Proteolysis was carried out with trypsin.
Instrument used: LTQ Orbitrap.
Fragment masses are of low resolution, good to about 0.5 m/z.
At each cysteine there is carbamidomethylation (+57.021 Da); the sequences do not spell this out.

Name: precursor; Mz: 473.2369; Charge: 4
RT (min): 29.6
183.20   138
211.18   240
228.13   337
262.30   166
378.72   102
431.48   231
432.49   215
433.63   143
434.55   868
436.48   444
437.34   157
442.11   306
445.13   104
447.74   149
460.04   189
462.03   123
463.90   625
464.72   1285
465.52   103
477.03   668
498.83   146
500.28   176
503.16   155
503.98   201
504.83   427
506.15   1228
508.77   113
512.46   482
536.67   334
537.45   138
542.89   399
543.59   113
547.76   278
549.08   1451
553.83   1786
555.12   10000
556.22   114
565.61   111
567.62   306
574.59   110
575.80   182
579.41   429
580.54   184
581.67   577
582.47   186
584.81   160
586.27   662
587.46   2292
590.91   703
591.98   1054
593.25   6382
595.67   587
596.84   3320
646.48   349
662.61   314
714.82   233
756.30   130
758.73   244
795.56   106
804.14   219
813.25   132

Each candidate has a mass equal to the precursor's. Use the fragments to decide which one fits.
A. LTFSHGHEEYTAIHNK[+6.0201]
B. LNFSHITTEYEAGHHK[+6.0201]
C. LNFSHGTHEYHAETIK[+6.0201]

C = LNFSHGTHEYHAETIK[+6.0201]. Ion types: b and y; matched: 4 for A, 11 for B and 21 for C.

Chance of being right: 0.99
What each peak is:
- 211.18: b2-NH3
- 228.13: b2
- 434.55: y7(2+)
- 506.15: y13(3+)
- 512.46: b9(2+)
- 555.12: y14(3+)
- 593.25: y15(3+)
- 646.48: y11(2+)
- 714.82: y12(2+)